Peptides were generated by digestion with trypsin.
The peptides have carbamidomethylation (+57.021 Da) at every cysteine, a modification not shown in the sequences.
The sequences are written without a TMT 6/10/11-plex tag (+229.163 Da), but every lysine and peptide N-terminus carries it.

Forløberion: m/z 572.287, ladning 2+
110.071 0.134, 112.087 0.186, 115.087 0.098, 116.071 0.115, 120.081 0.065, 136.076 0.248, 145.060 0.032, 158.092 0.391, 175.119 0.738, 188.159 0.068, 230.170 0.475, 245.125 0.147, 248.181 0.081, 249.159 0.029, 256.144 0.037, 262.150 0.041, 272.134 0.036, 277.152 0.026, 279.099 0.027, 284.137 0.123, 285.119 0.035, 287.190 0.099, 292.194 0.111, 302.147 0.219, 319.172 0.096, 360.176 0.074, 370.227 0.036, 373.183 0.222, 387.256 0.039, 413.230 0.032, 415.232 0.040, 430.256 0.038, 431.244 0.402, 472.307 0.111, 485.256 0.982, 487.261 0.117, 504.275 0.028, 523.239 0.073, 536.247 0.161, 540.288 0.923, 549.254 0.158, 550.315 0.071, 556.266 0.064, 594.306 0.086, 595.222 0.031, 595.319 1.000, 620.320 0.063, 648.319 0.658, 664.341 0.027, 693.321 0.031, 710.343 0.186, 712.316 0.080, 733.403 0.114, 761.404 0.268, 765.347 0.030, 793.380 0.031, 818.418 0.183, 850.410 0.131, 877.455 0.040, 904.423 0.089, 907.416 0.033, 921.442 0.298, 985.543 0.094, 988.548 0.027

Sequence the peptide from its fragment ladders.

Precursor neutral mass is 1142.559 Da (m/z 572.287, charge state 2+).

The y ions, taken from the C-terminus, build up from water plus a proton (19.018):
y1 175.119: +156.101 = R
y2 262.150: +87.031 = S
y3 319.172: +57.022 = G
y5 595.319: +276.147 = a gap that may be L/I + Y (this step gives no order)
y6 710.343: +115.024 = D
Between the last y ion and the whole peptide (MH+): 433.22 = a gap that may be G + M(+15.99), after taking off the terminal +229.16 (this step gives no order)

b ions, from the N-terminus, starting at a proton (1.007):
b1 287.190: +286.183 = G with the terminal +229.16
b3 549.254: +262.064 = a gap that may be D + M(+15.99), or M + M (this step gives no order)
b4 712.316: +163.062 = Y

Across the two ladders, b 287.190 to the complement of y 710.343: 147.04 = M(+15.99)
Across the two ladders, b 712.316 to the complement of y 319.172: 113.09 = L/I

With a calculated mass of 1142.559 Da, GM[+15.9949]DYLGSR is the matched peptide. Caveat: nothing in these steps tells L from I.

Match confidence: 0.99
Labelled peaks: [(112.087, "immonium R-NH3"), (136.076, "immonium Y"), (158.092, "y1-NH3"), (175.119, "y1"), (230.170, "tag ion"), (245.125, "y2-NH3"), (262.150, "y2"), (287.190, "b1"), (302.147, "y3-NH3"), (319.172, "y3"), (370.227, "b2-CH4SO"), (415.232, "y4-NH3"), (485.256, "b3-CH4SO"), (540.288, "precursor-CH4SO^2"), (549.254, "b3"), (595.319, "y5"), (648.319, "b4-CH4SO"), (693.321, "y6-NH3"), (710.343, "y6"), (712.316, "b4"), (761.404, "b5-CH4SO"), (793.380, "y7-CH4SO"), (818.418, "b6-CH4SO")]